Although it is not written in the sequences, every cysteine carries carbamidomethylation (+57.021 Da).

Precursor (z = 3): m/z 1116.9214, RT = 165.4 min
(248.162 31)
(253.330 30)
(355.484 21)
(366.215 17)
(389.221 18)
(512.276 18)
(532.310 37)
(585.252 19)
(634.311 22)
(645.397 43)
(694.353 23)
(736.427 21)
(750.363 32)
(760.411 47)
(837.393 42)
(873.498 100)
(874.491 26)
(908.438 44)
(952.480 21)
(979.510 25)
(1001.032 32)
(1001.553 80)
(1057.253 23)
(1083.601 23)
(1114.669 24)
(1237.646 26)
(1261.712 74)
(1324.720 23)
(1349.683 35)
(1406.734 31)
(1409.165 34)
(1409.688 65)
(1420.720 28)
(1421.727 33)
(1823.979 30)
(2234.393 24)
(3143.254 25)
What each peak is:
m/z 248.162: y2
m/z 389.221: int(LQF)
m/z 736.427: b12 2+
m/z 750.363: y7
m/z 760.411: b6
m/z 837.393: y8
m/z 873.498: b7
m/z 908.438: y9
m/z 1083.601: b9
m/z 1349.683: y13
m/z 1420.720: y14
m/z 1421.727: y14 isotope
Best candidate: LLDRFDLPLLQFEAAWALTNIASGTSEQTK - highly likely, 90%
Molecular formula: C152H238N38O47
Precursor mass error: +0.7 ppm
Bonds covered: 10 of 29
Protein's organism: Nematostella vectensis

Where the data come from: This sample is of Nematostella vectensis origin. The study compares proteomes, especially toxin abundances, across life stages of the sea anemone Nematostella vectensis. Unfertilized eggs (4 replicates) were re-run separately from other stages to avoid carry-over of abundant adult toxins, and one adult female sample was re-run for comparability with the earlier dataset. Proteins were proteolysed with trypsin. Acquisition: HCD on Q Exactive.